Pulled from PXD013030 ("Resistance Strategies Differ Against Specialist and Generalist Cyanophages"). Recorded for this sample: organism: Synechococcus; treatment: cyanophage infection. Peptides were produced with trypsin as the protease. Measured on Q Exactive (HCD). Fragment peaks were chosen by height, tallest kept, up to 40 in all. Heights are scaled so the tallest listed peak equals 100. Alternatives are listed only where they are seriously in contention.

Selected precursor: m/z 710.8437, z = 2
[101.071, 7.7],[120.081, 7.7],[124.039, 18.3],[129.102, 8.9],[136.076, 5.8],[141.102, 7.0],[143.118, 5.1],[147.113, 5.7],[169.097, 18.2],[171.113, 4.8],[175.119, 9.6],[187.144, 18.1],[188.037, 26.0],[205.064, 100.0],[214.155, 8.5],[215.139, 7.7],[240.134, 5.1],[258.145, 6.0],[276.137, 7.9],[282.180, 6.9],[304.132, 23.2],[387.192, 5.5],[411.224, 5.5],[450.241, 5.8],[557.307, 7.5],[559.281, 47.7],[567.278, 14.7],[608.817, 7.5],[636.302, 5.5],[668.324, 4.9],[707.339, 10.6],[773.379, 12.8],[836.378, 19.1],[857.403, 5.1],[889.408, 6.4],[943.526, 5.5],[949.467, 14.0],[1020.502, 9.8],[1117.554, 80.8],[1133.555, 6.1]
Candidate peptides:
* GM(ox)VPAIEAADAMTK (prob. 0.99)
Modified residues: oxidation on M2
Calculated mass: 1419.6738 Da
Precursor mass error: -0.7 ppm
Bonds covered: 9 of 13
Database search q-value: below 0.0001
Precursor neutral mass: 1419.673 Da
Order not shown by the fragments: G1-M2, A9-D10, A11-T13
Annotated peaks:
- 147.113: y1 +K
- 450.241: y4 +AMT
- 636.302: y6 +AD
- 707.339: y7 +A
- 836.378: y8 +E
- 949.467: y9 +I
- 1020.502: y10 +A
- 1117.554: y11 +P
- 559.281: y11^2
- 608.817: y12^2 +V
- 205.064: b2 +GM(ox)
- 304.132: b3 +V
- 129.102: y1-H2O
- 240.134: b3-CH4SO
- 276.137: a3
- 141.102: internal PA-CO
- 169.097: internal PA
- 282.180: internal PAI
- 411.224: internal PAIE